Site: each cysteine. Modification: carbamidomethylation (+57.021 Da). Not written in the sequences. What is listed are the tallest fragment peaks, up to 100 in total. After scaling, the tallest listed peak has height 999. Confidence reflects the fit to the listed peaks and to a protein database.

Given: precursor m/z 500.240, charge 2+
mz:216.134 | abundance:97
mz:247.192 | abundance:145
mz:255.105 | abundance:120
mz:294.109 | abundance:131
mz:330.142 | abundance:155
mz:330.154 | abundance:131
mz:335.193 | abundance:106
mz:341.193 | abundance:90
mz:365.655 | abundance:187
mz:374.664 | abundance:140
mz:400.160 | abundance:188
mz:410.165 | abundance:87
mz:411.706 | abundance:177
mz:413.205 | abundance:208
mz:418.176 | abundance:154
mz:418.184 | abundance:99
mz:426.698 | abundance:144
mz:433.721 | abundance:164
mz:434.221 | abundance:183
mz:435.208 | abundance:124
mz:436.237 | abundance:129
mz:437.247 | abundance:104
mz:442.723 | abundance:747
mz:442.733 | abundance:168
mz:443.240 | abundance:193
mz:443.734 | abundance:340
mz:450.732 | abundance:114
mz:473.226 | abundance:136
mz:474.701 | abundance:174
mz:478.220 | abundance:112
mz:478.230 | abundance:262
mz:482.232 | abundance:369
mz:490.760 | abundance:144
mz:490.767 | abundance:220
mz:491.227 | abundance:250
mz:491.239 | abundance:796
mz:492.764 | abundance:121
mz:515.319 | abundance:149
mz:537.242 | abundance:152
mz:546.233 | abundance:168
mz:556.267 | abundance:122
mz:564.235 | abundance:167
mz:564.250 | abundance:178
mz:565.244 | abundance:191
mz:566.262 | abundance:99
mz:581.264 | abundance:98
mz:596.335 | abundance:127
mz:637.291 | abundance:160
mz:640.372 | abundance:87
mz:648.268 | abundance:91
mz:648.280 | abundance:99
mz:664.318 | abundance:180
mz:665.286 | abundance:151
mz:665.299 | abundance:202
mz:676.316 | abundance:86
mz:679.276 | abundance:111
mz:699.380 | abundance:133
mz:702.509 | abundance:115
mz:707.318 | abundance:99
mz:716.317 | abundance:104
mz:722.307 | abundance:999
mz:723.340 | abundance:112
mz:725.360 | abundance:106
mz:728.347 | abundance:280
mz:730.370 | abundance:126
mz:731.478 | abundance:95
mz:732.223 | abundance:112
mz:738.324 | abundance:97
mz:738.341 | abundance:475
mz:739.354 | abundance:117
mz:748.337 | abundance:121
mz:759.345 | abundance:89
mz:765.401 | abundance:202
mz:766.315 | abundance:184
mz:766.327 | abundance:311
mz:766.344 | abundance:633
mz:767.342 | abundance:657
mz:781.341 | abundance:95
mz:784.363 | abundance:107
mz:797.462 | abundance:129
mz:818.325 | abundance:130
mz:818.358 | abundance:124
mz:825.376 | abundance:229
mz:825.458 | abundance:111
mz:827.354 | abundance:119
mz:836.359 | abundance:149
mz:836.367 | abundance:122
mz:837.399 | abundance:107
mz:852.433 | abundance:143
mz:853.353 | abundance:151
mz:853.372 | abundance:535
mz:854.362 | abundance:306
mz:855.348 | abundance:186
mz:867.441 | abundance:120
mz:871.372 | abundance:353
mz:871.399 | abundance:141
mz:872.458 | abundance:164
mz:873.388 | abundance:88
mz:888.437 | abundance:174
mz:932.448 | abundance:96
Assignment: DRYETTSK
Confidence: fairly high
Other possibilities: -
Elemental formula: C41H66N12O17
Theoretical neutral mass: 998.4669 Da
Intensity explained: 30%
Bond coverage: 6 of 7
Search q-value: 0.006
Taxon: Candidatus Lokiarchaeum
Precursor neutral mass: 998.465 Da
Order not shown by the fragments: Y3-E4
What each peak is: 216.134 = y2-H2O; 255.105 = b2-NH3; 335.193 = y3; 374.664 = b6-H2O(2+); 418.176 = b3-NH3; 418.184 = b7-H2O(2+); 433.721 = y7-H2O(2+); 434.221 = y7-NH3(2+); 436.237 = y4; 442.723 = y7(2+); 491.239 = precursor-H2O(2+); 546.233 = b4-H2O; 564.235 = b4; 637.291 = a5; 648.268 = b5-NH3; 665.286 = b5; 728.347 = y6; 738.341 = a6; 748.337 = b6-H2O; 766.344 = b6; 825.376 = a7; 853.372 = b7

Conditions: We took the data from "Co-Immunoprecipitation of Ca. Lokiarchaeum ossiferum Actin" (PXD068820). Biological source: Candidatus Lokiarchaeum ossiferum. Conditions of this sample: material: formaldehyde-crosslinked cell lysate; treatment: anti-Lokiactin antibody pull-down; extract: immunoprecipitation, on-bead digest. The digestion used trypsin. Note that the instrument was timsTOF HT.